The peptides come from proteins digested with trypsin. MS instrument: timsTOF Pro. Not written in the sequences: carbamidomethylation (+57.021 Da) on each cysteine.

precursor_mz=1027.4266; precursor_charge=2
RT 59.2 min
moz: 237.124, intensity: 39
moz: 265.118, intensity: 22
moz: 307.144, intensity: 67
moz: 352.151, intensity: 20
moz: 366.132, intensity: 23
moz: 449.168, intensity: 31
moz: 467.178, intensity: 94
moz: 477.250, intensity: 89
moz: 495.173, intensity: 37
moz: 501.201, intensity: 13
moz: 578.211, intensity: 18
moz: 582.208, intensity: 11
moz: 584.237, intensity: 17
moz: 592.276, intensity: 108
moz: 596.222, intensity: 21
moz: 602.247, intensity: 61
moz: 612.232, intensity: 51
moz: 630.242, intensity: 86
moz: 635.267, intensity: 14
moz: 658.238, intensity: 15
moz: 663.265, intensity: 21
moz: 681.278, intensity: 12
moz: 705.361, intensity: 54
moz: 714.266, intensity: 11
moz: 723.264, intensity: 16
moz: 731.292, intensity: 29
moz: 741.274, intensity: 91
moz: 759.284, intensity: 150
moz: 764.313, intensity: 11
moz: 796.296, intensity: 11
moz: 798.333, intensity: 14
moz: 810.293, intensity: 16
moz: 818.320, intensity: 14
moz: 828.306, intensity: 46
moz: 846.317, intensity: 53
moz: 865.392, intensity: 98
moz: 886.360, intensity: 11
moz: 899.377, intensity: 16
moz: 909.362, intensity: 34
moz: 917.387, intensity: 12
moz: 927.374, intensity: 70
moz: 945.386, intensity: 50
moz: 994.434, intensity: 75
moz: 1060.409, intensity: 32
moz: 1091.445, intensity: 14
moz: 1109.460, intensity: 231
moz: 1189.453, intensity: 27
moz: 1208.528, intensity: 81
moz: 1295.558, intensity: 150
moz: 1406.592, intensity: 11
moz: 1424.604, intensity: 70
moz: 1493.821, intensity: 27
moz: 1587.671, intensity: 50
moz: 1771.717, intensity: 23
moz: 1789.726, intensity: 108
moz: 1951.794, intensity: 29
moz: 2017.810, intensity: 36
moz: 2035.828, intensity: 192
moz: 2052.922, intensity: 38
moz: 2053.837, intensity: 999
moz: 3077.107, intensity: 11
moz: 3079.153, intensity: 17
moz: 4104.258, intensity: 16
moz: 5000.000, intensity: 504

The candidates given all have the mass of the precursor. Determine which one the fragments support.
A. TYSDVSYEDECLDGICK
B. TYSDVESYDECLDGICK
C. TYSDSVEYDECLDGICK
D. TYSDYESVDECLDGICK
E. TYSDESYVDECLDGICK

Select D (TYSDYESVDECLDGICK). b and y ion matches: 15 for A, 15 for B, 15 for C, 21 for D and 18 for E.

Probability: 0.99
Labelled peaks:
237.124,a2
265.118,b2
307.144,y2
352.151,b3
366.132,int(YSD)
449.168,b4-H2O
467.178,b4
477.250,y4
495.173,int(SDYE)
592.276,y5
602.247,a5
612.232,b5-H2O
630.242,b5
705.361,y6
731.292,a6
741.274,b6-H2O
759.284,b6
818.320,a7
828.306,b7-H2O
846.317,b7
865.392,y7
886.360,y15-H2O++
917.387,a8
927.374,b8-H2O
945.386,b8
994.434,y8
1060.409,b9
1091.445,y9-H2O
1109.460,y9
1189.453,b10
1208.528,y10
1295.558,y11
1406.592,y12-H2O
1424.604,y12
1587.671,y13
1771.717,y15-H2O
1789.726,y15
2053.837,p